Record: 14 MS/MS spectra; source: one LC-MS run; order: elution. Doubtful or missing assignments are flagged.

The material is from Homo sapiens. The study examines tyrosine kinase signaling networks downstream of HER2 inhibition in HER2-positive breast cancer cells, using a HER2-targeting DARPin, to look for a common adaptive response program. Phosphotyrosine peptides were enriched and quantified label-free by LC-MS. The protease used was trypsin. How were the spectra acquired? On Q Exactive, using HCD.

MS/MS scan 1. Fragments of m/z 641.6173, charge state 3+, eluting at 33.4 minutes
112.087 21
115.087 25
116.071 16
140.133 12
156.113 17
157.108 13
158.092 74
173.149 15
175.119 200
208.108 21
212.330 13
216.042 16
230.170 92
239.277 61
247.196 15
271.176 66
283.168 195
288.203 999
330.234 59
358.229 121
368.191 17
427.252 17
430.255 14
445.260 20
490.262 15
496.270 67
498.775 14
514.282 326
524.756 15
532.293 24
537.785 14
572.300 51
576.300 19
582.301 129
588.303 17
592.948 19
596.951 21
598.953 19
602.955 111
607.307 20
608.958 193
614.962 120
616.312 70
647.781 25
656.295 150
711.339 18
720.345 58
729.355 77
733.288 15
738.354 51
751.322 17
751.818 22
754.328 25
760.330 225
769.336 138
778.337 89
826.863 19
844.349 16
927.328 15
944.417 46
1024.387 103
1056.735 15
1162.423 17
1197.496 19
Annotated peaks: y2 = 288.203, b3-H3PO4 = 514.282, y1 = 175.119, p-H3PO4+++ = 608.958, y10++ = 656.295, b11-H3PO4++ = 769.336, b1 = 358.229, cleaved tag = 230.170, y1-NH3 = 158.092, y2-NH3 = 271.176, a1 = 330.234, y10-NH3++ = 647.781, immonium R-NH3 = 112.087, b2 = 445.260, y9-NH3 = 1197.496, b2-H2O = 427.252, immonium Y(ph) = 216.042, y4 = 490.262, y5 = 733.288, y1-H2O = 157.108
Proposed peptide: (tmt)-QSS(ph)PPRNNY(ph)SDLR, 98%
Elemental formula: C71[13C]4H122N23[15N]O31P2
Calculated monoisotopic mass: 1921.8288 Da
Error: +0.7 ppm
Explained intensity: 57%
Cleavages seen: 7 of 12
Order not shown by the fragments: P4-N8, S10-D11

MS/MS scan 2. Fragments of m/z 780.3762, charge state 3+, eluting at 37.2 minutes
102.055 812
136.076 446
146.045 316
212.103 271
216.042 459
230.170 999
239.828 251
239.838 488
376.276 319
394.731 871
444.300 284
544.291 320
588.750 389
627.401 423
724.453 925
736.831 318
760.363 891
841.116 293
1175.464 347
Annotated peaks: cleaved tag = 230.170, y5-CH4SO = 724.453, b5 = 760.363, y5++ = 394.731, immonium E = 102.055, immonium Y(ph) = 216.042, immonium Y = 136.076, y4-CH4SO = 627.401, b3 = 544.291, y1 = 376.276
Proposed peptide: (tmt)-GQESEY(ph)GNITYPPAM(ox)K(tmt), 60%; (tmt)-GQESEYGNITY(ph)PPAM(ox)K(tmt), 20%; (tmt)-GQESEYGNIT(ph)YPPAM(ox)K(tmt), 5%
Localization is not certain.

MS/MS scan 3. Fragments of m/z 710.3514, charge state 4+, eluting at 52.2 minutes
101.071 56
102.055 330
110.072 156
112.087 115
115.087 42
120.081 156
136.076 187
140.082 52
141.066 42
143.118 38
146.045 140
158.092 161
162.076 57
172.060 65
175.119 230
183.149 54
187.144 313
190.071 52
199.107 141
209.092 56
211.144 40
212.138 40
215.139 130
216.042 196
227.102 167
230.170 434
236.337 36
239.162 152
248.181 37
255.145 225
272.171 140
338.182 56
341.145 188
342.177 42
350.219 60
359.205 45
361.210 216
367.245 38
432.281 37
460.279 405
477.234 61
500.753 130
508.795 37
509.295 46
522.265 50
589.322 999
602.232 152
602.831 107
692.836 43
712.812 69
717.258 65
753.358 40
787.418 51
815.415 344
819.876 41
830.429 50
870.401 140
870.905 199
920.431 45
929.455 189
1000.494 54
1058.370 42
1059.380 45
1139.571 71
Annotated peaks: b3 = 589.322, cleaved tag = 230.170, b2 = 460.279, b5 = 815.415, immonium E = 102.055, TI-CO internal = 187.144, y1 = 175.119, y2-NH3 = 255.145, b1 = 361.210, y14++ isotope = 870.905, immonium Y(ph) = 216.042, b6 = 929.455, PEN internal = 341.145, immonium Y = 136.076, EP internal = 227.102, y1-NH3 = 158.092, y4 = 602.232, TP internal = 199.107, y14++ = 870.401, y2 = 272.171, TI internal = 215.139, immonium R-NH3 = 112.087, y11++ = 712.812, y5 = 717.258, EP-H2O internal = 209.092, b7 = 1000.494, PL-CO internal = 183.149, a5 = 787.418, y3 = 359.205, y8 isotope = 1059.380, y8 = 1058.370, y3-NH3 = 342.177, y13++ = 819.876, PL internal = 211.144, PLR internal = 367.245, a2 = 432.281
Proposed peptide: (tmt)-MVEPENAVTITPLRPEDDY(ph)SPR, 90%
Elemental formula: C117[13C]4H194N30[15N]O43PS
Calculated monoisotopic mass: 2837.3510 Da
Error: +9.0 ppm
Explained intensity: 77%
Cleavages seen: 15 of 21
Order not shown by the fragments: P4-E5, I10-T11, P12-R14, P15-D17

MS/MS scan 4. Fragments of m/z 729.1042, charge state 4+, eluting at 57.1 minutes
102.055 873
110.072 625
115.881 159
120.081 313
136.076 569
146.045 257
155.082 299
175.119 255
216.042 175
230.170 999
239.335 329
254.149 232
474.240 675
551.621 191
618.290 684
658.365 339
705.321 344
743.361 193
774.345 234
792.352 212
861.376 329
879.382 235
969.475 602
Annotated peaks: cleaved tag = 230.170, immonium E = 102.055, b4 = 618.290, b2 = 474.240, y13++ = 969.475, immonium Y = 136.076, b5 = 705.321, b7-H2O = 861.376, immonium F = 120.081, PG internal = 155.082, y1 = 175.119, b7 = 879.382, b6-H2O = 774.345, PGV internal = 254.149, b6 = 792.352, immonium Y(ph) = 216.042
Proposed peptide: (tmt)-EDSGSSSPPGVFLEK(tmt)DY(ph)EIYR, 60%; (tmt)-EDSGSSSPPGVFLEK(tmt)DYEIY(ph)R, 25%; something else, 15%
Localization is not certain.

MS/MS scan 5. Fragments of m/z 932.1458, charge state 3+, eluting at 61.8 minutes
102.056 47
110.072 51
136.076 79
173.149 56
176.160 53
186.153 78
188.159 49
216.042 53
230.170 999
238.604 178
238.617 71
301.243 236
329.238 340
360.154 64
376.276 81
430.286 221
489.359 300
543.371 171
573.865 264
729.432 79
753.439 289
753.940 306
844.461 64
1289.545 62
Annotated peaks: cleaved tag = 230.170, b1 = 329.238, y9++ isotope = 753.940, y2 = 489.359, y9++ = 753.439, y6++ = 573.865, a1 = 301.243, b2 = 430.286, b3 = 543.371, y1 = 376.276, b5 = 729.432, immonium Y = 136.076, b6 = 844.461, DPF internal = 360.154, b9 = 1289.545, immonium Y(ph) = 216.042
Proposed peptide: (tmt)-VTIADDY(ph)SDPFDAK(tmt)NDLK(tmt), 90%; (tmt)-VTIADDYS(ph)DPFDAK(tmt)NDLK(tmt), 5%
Localization is not certain.
Elemental formula: C113[13C]12H196N24[15N]3O42P
Calculated monoisotopic mass: 2793.4082 Da
Error: +2.6 ppm
Explained intensity: 86%
Cleavages seen: 9 of 17
Order not shown by the fragments: A4-D5, Y7-D9, P10-D12, A13-D16

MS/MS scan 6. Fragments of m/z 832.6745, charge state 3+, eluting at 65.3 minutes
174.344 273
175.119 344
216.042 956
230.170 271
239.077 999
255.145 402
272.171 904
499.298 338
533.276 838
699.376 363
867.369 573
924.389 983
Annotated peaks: b7 = 924.389, immonium Y(ph) = 216.042, y2 = 272.171, b3 = 533.276, b6 = 867.369, y2-NH3 = 255.145, y6 = 699.376, y1 = 175.119, y4 = 499.298, cleaved tag = 230.170
Proposed peptide: (tmt)-SSESSC(cam)GVDGDY(ph)EDAELNPR, 90%
Elemental formula: C94[13C]4H152N26[15N]O45PS
Calculated monoisotopic mass: 2494.9998 Da
Error: +0.7 ppm
Explained intensity: 82%
Cleavages seen: 7 of 19
Order not shown by the fragments: S1-E3, S4-C6, V8-D14, A15-E16, L17-N18

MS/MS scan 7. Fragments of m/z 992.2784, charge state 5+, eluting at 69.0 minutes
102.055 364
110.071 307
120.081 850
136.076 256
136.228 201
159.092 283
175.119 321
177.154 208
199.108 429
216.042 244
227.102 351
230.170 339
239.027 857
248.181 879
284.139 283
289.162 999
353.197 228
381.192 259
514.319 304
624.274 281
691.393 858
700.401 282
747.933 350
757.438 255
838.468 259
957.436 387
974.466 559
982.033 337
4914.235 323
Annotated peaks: y2 = 289.162, b9-H2O++ = 691.393, immonium F = 120.081, TP internal = 199.108, y8 = 957.436, immonium E = 102.055, PE internal = 227.102, b10-H2O++ = 747.933, cleaved tag = 230.170, y1 = 175.119, immonium H = 110.071, b5++ = 514.319, PW internal = 284.139, immonium W = 159.092, b9++ = 700.401, y5 = 624.274, PPW internal = 381.192, b11++ = 838.468, immonium Y = 136.076
Proposed peptide: (tmt)-K(tmt)HTTTPSTSLYATNPPWIFTQEAPEEGT(ph)GGFDGIYYGDNR, 15%; (tmt)-K(tmt)HTTTPSTS(ph)LYATNPPWIFTQEAPEEGTGGFDGIYYGDNR, 10%; (tmt)-K(tmt)HTTTPST(ph)SLYATNPPWIFTQEAPEEGTGGFDGIYYGDNR, 10%; (tmt)-K(tmt)HTTTPSTSLYATNPPWIFT(ph)QEAPEEGTGGFDGIYYGDNR, 5%; something else, 60%
Localization is not certain.

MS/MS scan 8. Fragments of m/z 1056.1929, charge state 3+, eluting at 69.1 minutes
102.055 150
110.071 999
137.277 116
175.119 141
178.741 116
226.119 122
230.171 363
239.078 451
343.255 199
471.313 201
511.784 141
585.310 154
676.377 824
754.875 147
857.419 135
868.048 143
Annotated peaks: immonium H = 110.071, y6 = 676.377, cleaved tag = 230.171, b2 = 471.313, b1 = 343.255, b8++ = 585.310, immonium E = 102.055, y1 = 175.119, b7-H2O++ = 511.784, QP internal = 226.119
Proposed peptide: (tmt)-LQPFHSTELEDDAIY(ph)SVHVPAGLYR, 30%; (tmt)-LQPFHS(ph)TELEDDAIYSVHVPAGLYR, 10%; (tmt)-LQPFHST(ph)ELEDDAIYSVHVPAGLYR, 10%; (tmt)-LQPFHSTELEDDAIYS(ph)VHVPAGLYR, 5%; something else, 45%
Localization is not certain.

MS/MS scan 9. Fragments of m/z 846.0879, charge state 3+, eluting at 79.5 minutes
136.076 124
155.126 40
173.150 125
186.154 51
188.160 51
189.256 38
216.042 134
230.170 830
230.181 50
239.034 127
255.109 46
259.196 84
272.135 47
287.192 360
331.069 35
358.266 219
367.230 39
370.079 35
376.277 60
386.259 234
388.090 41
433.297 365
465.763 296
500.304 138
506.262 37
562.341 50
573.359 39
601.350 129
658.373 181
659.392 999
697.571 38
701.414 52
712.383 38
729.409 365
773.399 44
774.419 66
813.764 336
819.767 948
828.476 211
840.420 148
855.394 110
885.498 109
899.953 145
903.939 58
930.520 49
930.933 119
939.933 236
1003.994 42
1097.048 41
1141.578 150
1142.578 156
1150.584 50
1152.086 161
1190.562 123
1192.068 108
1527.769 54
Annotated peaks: y4 = 659.392, cleaved tag = 230.170, b6 = 729.409, y2 = 433.297, b1 = 287.192, y6++ = 465.763, b2 = 386.259, a2 = 358.266, b7 = 828.476, b5 = 658.373, p-NH3+++ = 840.420, b3 = 500.304, immonium Y(ph) = 216.042, b4 = 601.350, immonium Y = 136.076, b8 = 885.498, a1 = 259.196, y5 = 774.419, y1 = 376.277, a6 = 701.414, y3 = 562.341, y6 = 930.520, DR internal = 272.135, GSY(ph) internal = 388.090, a4 = 573.359, b6-NH3 = 712.383, SY(ph) internal = 331.069, GSY(ph)-H2O internal = 370.079
Proposed peptide: (tmt)-GVNTGAVGSY(ph)IYDRDPEGK(tmt), 65%; (tmt)-GVNTGAVGSYIY(ph)DRDPEGK(tmt), 25%; (tmt)-GVNTGAVGS(ph)YIYDRDPEGK(tmt), 10%
Localization is not certain.

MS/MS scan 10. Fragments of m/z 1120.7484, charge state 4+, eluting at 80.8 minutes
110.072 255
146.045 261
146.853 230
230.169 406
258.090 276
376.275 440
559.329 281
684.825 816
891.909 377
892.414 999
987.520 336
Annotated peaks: b10++ = 684.825, y1 = 376.275, cleaved tag = 230.169, b14++ = 891.909, b7 = 987.520, b3 = 559.329, PC(cam) internal = 258.090, immonium H = 110.072
Proposed peptide: (tmt)-SLEELADEHDLGEDIYDC(cam)VPC(cam)EDGGDDIY(ph)EDIIK(tmt), 40%; (tmt)-SLEELADEHDLGEDIY(ph)DC(cam)VPC(cam)EDGGDDIYEDIIK(tmt), 15%; something else, 45%
Localization is not certain.

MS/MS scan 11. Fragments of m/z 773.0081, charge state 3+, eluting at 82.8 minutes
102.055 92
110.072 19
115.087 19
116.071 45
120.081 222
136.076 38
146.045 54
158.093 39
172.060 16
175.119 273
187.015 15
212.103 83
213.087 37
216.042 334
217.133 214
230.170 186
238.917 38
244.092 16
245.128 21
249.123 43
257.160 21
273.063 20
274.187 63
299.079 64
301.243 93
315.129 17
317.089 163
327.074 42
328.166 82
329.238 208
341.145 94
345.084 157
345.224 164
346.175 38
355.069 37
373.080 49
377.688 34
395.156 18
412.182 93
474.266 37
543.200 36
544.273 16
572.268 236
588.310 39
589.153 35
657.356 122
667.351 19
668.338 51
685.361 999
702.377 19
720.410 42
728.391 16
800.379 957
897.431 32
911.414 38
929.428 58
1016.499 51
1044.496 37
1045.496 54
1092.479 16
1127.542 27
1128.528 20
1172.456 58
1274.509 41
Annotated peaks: b4 = 800.379, immonium Y(ph) = 216.042, y1 = 175.119, b2 = 572.268, immonium F = 120.081, PF-CO internal = 217.133, b1 = 329.238, cleaved tag = 230.170, y3 = 345.224, TY(ph)-CO internal = 317.089, TY(ph) internal = 345.084, a3 = 657.356, PNE internal = 341.145, PNEA internal = 412.182, a1 = 301.243, immonium E = 102.055, PN internal = 212.103, PFT-H2O internal = 328.166, y2 = 274.187, y8 = 929.428, y9 = 1172.456, a6 = 1016.499, y6-NH3 = 668.338, Y(ph)E internal = 373.080, FT internal = 249.123, TY(ph)-H2O internal = 327.074, y1-NH3 = 158.093, y5 = 588.310, PFT internal = 346.175, y8-H2O = 911.414, immonium Y = 136.076, Y(ph)E-H2O internal = 355.069, b6 = 1044.496, y4 = 474.266, DP internal = 213.087, TY(ph)ED internal = 589.153, b5 = 897.431, b7-H2O = 1127.542, y2-NH3 = 257.160, PF internal = 245.128, NEA internal = 315.129, NE internal = 244.092, a2 = 544.273
Proposed peptide: (tmt)-VY(ph)IDPFTY(ph)EDPNEAVR, 85%; (tmt)-VY(ph)IDPFT(ph)YEDPNEAVR, 15%
Localization is not certain.
Elemental formula: C96[13C]4H148N21[15N]O37P2
Calculated monoisotopic mass: 2315.9956 Da
Error: +3.0 ppm
Explained intensity: 75%
Cleavages seen: 12 of 15
Order not shown by the fragments: I3-D4, E9-P11

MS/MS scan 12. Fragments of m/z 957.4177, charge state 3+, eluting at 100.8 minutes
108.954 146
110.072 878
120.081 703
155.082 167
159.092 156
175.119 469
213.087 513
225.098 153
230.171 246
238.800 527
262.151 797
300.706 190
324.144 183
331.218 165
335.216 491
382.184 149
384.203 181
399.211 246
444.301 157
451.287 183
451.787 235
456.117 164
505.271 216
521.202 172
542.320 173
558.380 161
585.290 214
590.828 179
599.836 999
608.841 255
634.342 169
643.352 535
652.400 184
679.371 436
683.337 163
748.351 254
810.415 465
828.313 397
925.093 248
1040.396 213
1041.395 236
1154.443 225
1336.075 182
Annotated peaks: b9-H3PO4++ = 599.836, immonium H = 110.072, y2 = 262.151, immonium F = 120.081, b10-H3PO4++ = 643.352, PD internal = 213.087, b4-H3PO4++ = 335.216, y1 = 175.119, y5 = 828.313, cleaved tag = 230.171, y3 = 399.211, y7 isotope = 1041.395, y8 = 1154.443, b6++ = 505.271, y4 = 585.290, y7 = 1040.396, b3++ = 300.706, WH internal = 324.144, b4++ = 384.203, b8-H3PO4++ = 542.320, b1 = 331.218, PDY(ph) internal = 456.117, b10-H2O++ = 683.337, b2 = 444.301, immonium W = 159.092, HS internal = 225.098, y3-NH3 = 382.184
Proposed peptide: (tmt)-TLRS(ph)LEATDSAFDNPDY(ph)WHSR, 99%
Elemental formula: C116[13C]4H179N32[15N]O45P2
Calculated monoisotopic mass: 2869.2313 Da
Error: +0.0 ppm
Explained intensity: 70%
Cleavages seen: 12 of 20
Order not shown by the fragments: L5-E6, A7-D13, P15-D16

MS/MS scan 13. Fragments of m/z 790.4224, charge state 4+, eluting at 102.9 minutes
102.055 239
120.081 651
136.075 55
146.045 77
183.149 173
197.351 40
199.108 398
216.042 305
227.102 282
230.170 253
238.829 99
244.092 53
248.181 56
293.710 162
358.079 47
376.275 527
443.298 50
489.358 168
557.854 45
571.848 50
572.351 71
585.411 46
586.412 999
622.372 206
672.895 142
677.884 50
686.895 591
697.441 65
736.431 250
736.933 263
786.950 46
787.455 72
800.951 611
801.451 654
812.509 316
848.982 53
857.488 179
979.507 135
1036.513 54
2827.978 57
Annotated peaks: y3 = 586.412, b10++ isotope = 801.451, immonium F = 120.081, b10++ = 800.951, b8++ = 686.895, y1 = 376.275, PE-CO internal = 199.108, y5 = 812.509, immonium Y(ph) = 216.042, PE internal = 227.102, b9++ isotope = 736.933, cleaved tag = 230.170, b9++ = 736.431, immonium E = 102.055, b7++ = 622.372, b11++ = 857.488, y2 = 489.358, y3++ = 293.710, y4-H2O = 697.441, immonium Y = 136.075, NE internal = 244.092, b11-NH3++ = 848.982, b8-H2O++ = 677.884, b4++ = 443.298, b6++ = 571.848, Y(ph)N internal = 358.079
Proposed peptide: (tmt)-NALK(tmt)QETEVELY(ph)NEFPEPIK(tmt), 99%
Elemental formula: C132[13C]12H228N28[15N]3O45P
Calculated monoisotopic mass: 3157.6557 Da
Error: +1.5 ppm
Explained intensity: 87%
Cleavages seen: 11 of 19
Order not shown by the fragments: N1-K4, Q5-E6, Y12-F15, P16-E17

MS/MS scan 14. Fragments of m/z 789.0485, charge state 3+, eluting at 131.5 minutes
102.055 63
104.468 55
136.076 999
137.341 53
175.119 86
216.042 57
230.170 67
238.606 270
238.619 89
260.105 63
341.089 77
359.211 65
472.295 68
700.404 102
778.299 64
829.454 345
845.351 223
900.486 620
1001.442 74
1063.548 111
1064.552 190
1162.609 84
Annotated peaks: immonium Y = 136.076, b6 = 900.486, b5 = 829.454, y7 = 845.351, b7 = 1063.548, b4 = 700.404, y1 = 175.119, b8 = 1162.609, PY(ph) internal = 341.089, y9 = 1001.442, b2 = 472.295, cleaved tag = 230.170, b1 = 359.211, immonium E = 102.055, MAG internal = 260.105, immonium Y(ph) = 216.042
Proposed peptide: (tmt)-EILDEAYVMAGVGSPY(ph)VSR, 90%
Elemental formula: C99[13C]4H163N23[15N]O35PS
Calculated monoisotopic mass: 2364.1276 Da
Error: -1.6 ppm
Explained intensity: 81%
Cleavages seen: 10 of 18
Order not shown by the fragments: L3-D4, M9-A10, G11-V12, G13-S18